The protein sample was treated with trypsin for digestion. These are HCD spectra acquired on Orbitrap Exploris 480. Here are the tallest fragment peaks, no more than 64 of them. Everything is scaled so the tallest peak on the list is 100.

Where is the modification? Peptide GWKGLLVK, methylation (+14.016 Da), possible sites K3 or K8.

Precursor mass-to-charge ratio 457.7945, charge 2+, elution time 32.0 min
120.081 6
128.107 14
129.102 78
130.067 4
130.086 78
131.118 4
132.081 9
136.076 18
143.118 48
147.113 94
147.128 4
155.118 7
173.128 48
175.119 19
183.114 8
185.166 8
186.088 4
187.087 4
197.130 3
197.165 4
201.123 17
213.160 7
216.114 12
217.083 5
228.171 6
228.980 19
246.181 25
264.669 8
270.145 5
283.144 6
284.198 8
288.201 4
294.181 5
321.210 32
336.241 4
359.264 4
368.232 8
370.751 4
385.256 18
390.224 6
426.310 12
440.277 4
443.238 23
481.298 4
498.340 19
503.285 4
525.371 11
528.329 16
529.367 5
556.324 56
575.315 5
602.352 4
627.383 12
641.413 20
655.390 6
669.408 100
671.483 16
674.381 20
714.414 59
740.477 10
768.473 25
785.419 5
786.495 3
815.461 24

Site: K3. Peptide: GWK[+14.0157]GLLVK. When tested against y_1 at 147.113, b_5 at 556.324 and b_6 at 669.408, the placement at K3 holds and the placement at K8 does not.

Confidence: 90%
Annotation:
129.102  y_1-H2O
130.086  y_1-NH3
147.113  y_1
216.114  a_2
228.171  y_2-H2O
246.181  y_2
284.198  int(GLL)
336.241  y_6++
359.264  y_3
443.238  b_4
528.329  a_5
529.367  y_5
556.324  b_5
641.413  a_6
669.408  b_6
671.483  y_6
740.477  a_7
768.473  b_7